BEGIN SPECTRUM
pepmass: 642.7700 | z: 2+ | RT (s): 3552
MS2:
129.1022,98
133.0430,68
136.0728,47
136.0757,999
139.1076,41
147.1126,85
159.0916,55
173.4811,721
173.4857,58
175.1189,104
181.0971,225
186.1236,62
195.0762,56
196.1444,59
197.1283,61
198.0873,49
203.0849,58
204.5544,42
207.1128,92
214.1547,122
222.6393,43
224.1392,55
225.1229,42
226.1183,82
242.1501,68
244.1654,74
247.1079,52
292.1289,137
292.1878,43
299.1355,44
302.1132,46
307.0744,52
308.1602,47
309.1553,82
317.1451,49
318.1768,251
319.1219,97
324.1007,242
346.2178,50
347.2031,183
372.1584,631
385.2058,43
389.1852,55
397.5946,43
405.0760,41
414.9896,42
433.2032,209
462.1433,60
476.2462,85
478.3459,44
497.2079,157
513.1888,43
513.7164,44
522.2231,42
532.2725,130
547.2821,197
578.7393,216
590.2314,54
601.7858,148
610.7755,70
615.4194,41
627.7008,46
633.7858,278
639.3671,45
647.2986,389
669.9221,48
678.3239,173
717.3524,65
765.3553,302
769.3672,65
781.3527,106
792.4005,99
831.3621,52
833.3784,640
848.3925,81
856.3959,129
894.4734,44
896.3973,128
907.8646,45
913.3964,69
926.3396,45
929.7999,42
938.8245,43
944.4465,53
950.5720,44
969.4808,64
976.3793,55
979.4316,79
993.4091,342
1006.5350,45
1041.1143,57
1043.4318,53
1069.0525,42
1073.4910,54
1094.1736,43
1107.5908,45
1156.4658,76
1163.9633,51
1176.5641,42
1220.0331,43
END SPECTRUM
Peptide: GAYC[+57.0215]WDVDGNK (secure, 99%)
Precursor error: +1.1 ppm
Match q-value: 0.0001
Protein's organism: Chlamydomonas reinhardtii
Order not fixed by the main ion series: G1-A2, G9-N10
Fragment annotation: y(1)-H2O at 129.1022; imm C(cam) at 133.0430; imm Y at 136.0757; y(1) at 147.1126; imm W at 159.0916; b(3) at 292.1289; y(3) at 318.1768; y(4) at 433.2032; internal C[+57.0215]WD at 462.1433; y(8)(2+) at 497.2079; y(5) at 532.2725; y(9)(2+) at 578.7393; y(6) at 647.2986; y(7) at 833.3784; y(8)-NH3 at 976.3793; y(8) at 993.4091; y(9) at 1156.4658

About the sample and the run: The sample was sourced from Chlamydomonas reinhardtii. The proteins underwent trypsin digestion. Which instrument and fragmentation? Orbitrap Fusion and HCD.